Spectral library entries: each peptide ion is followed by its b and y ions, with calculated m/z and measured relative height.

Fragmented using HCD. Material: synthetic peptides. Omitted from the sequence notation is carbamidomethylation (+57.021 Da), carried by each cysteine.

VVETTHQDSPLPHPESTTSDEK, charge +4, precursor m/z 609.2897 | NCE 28
productMz:147.113 | intensity:4 | label:y1
productMz:199.144 | intensity:23 | label:b2
productMz:276.155 | intensity:12 | label:y2
productMz:328.187 | intensity:1 | label:b3
productMz:478.214 | intensity:1 | label:y4
productMz:479.900 | intensity:1 | label:y13 3+
productMz:481.241 | intensity:1 | label:b13 3+
productMz:497.222 | intensity:5 | label:y9 2+
productMz:499.233 | intensity:1 | label:b9 2+
productMz:565.752 | intensity:1 | label:y10 2+
productMz:589.939 | intensity:2 | label:y16 3+
productMz:614.278 | intensity:9 | label:y11 2+
productMz:619.299 | intensity:1 | label:b17 3+
productMz:635.626 | intensity:6 | label:y17 3+
productMz:669.308 | intensity:6 | label:y18 3+
productMz:702.991 | intensity:13 | label:y19 3+
productMz:719.346 | intensity:4 | label:y13 2+
productMz:720.334 | intensity:2 | label:b20 3+
productMz:721.357 | intensity:2 | label:b13 2+
productMz:746.005 | intensity:100 | label:y20 3+
productMz:762.862 | intensity:6 | label:y14 2+
productMz:767.342 | intensity:2 | label:y7
productMz:779.028 | intensity:35 | label:y21 3+
productMz:820.376 | intensity:4 | label:y15 2+
productMz:884.405 | intensity:4 | label:y16 2+
productMz:952.935 | intensity:2 | label:y17 2+
productMz:993.437 | intensity:11 | label:y9
productMz:1003.458 | intensity:1 | label:y18 2+
productMz:1227.549 | intensity:1 | label:y11

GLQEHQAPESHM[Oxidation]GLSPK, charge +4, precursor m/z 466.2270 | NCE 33
productMz:147.113 | intensity:27 | label:y1
productMz:171.113 | intensity:42 | label:b2
productMz:244.166 | intensity:100 | label:y2
productMz:299.171 | intensity:2 | label:b3
productMz:331.198 | intensity:34 | label:y3
productMz:366.846 | intensity:15 | label:y10 3+
productMz:393.202 | intensity:17 | label:y7 2+
productMz:436.718 | intensity:25 | label:y8 2+
productMz:478.898 | intensity:18 | label:y13 3+
productMz:501.240 | intensity:4 | label:y9 2+
productMz:501.303 | intensity:39 | label:y5
productMz:549.766 | intensity:72 | label:y10 2+
productMz:565.273 | intensity:9 | label:b5
productMz:585.285 | intensity:18 | label:y11 2+
productMz:648.339 | intensity:37 | label:y6
productMz:693.331 | intensity:7 | label:b6
productMz:717.843 | intensity:10 | label:y13 2+
productMz:764.369 | intensity:5 | label:b7
productMz:785.397 | intensity:11 | label:y7
productMz:872.429 | intensity:14 | label:y8
productMz:1001.472 | intensity:9 | label:y9
productMz:1098.525 | intensity:12 | label:y10
productMz:1169.562 | intensity:4 | label:y11

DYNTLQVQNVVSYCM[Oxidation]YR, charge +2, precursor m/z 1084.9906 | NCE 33
productMz:175.119 | intensity:15 | label:y1
productMz:279.098 | intensity:27 | label:b2
productMz:338.182 | intensity:7 | label:y2
productMz:393.140 | intensity:26 | label:b3
productMz:485.218 | intensity:5 | label:y3
productMz:494.188 | intensity:83 | label:b4
productMz:607.272 | intensity:27 | label:b5
productMz:645.248 | intensity:33 | label:y4
productMz:735.331 | intensity:13 | label:b6
productMz:808.312 | intensity:28 | label:y5
productMz:834.399 | intensity:21 | label:b7
productMz:895.344 | intensity:100 | label:y6
productMz:994.412 | intensity:79 | label:y7
productMz:1093.480 | intensity:28 | label:y8
productMz:1175.569 | intensity:6 | label:b10
productMz:1207.523 | intensity:40 | label:y9
productMz:1335.582 | intensity:66 | label:y10
productMz:1434.650 | intensity:37 | label:y11
productMz:1562.709 | intensity:23 | label:y12
productMz:1675.793 | intensity:4 | label:y13

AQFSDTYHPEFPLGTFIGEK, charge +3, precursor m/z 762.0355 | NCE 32
productMz:147.113 | intensity:34 | label:y1
productMz:200.103 | intensity:86 | label:b2
productMz:333.177 | intensity:41 | label:y3
productMz:446.261 | intensity:17 | label:y4
productMz:481.271 | intensity:13 | label:y9 2+
productMz:554.805 | intensity:9 | label:y10 2+
productMz:593.329 | intensity:15 | label:y5
productMz:667.853 | intensity:10 | label:y12 2+
productMz:736.383 | intensity:28 | label:y13 2+
productMz:868.438 | intensity:12 | label:y15 2+
productMz:925.952 | intensity:20 | label:y16 2+
productMz:961.535 | intensity:53 | label:y9
productMz:969.468 | intensity:95 | label:y17 2+
productMz:1043.002 | intensity:31 | label:y18 2+
productMz:1108.604 | intensity:17 | label:y10
productMz:1237.646 | intensity:11 | label:y11
productMz:1334.699 | intensity:100 | label:y12

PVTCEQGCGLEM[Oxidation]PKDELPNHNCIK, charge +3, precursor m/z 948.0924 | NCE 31
productMz:147.113 | intensity:19 | label:y1
productMz:197.128 | intensity:100 | label:b2
productMz:260.197 | intensity:8 | label:y2
productMz:298.176 | intensity:56 | label:b3
productMz:420.228 | intensity:34 | label:y3
productMz:441.716 | intensity:10 | label:y7 2+
productMz:458.207 | intensity:31 | label:b4
productMz:534.270 | intensity:30 | label:y4
productMz:562.779 | intensity:10 | label:y9 2+
productMz:587.249 | intensity:25 | label:b5
productMz:671.329 | intensity:18 | label:y5
productMz:715.308 | intensity:20 | label:b6
productMz:732.867 | intensity:33 | label:y12 2+
productMz:806.385 | intensity:20 | label:y13 2+
productMz:882.425 | intensity:95 | label:y7
productMz:927.448 | intensity:93 | label:y15 2+
productMz:955.959 | intensity:15 | label:y16 2+
productMz:995.509 | intensity:24 | label:y8
productMz:1064.485 | intensity:38 | label:y18 2+
productMz:1124.552 | intensity:20 | label:y9
productMz:1128.514 | intensity:11 | label:y19 2+
productMz:1193.035 | intensity:13 | label:y20 2+
productMz:1239.579 | intensity:19 | label:y10
productMz:1273.051 | intensity:15 | label:y21 2+
productMz:1323.574 | intensity:39 | label:y22 2+
productMz:1378.544 | intensity:12 | label:b12
productMz:1464.726 | intensity:29 | label:y12